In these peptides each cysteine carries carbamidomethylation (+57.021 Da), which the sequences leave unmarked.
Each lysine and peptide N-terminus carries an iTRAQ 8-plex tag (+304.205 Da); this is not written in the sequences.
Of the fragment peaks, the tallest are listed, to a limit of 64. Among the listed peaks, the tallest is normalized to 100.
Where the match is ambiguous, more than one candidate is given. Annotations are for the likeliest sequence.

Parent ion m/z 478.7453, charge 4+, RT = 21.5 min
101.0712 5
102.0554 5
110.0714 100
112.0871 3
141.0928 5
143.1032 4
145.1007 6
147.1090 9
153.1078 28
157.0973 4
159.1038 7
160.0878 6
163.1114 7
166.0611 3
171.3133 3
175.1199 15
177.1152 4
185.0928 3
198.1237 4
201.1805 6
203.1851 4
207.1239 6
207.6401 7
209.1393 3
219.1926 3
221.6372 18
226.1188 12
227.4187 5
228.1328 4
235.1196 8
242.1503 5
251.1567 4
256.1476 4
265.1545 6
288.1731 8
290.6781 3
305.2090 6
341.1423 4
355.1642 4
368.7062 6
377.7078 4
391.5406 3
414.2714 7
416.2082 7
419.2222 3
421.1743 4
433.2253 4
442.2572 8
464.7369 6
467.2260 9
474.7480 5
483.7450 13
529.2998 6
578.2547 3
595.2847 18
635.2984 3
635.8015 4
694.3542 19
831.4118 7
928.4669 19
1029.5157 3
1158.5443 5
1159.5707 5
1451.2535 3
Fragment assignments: {"101.0712": "Q immonium", "102.0554": "E immonium", "110.0714": "H immonium", "112.0871": "R-NH3 immonium", "157.0973": "int SP-CO", "175.1199": "y1", "185.0928": "int SP", "198.1237": "int PQ-CO", "207.1239": "int PH-CO", "221.6372": "b1(2+)", "226.1188": "int PQ", "228.1328": "int VQ", "235.1196": "int PH", "256.1476": "b2-H2O(2+)", "265.1545": "b2(2+)", "355.1642": "int PQE", "368.7062": "b4-H2O(2+)", "377.7078": "b4(2+)", "414.2714": "a1", "416.2082": "y6(2+)", "421.1743": "int QYE", "433.2253": "b5-H2O(2+)", "464.7369": "y7(2+)", "467.2260": "y3", "483.7450": "b6-H2O(2+)", "529.2998": "b2", "578.2547": "y4-NH3", "595.2847": "y4", "635.2984": "y10-NH3(2+)", "635.8015": "y10-NH3(2+) isotope", "694.3542": "y5", "831.4118": "y6", "928.4669": "y7", "1029.5157": "y8", "1158.5443": "y9"}
Proposed sequence: HSPQETPHVQYER
Probability correct: 99%
Competing matches: none in contention
Mods: only the fixed ones
Precursor error: -1.1 ppm
Share of listed intensity explained: 68%
Measured neutral mass: 1910.952 Da
Order not shown by the fragments: P3-Q4, Y11-E12

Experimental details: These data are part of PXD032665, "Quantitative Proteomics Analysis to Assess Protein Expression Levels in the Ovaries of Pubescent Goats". Species: Capra hircus. Conditions of this sample: strain: Anhui white goat; material: ovary; itraq mix: prepubertal and pubertal ovaries. Peptides were generated by digestion with trypsin. The mass spectrometer used for acquisition was Q Exactive HF.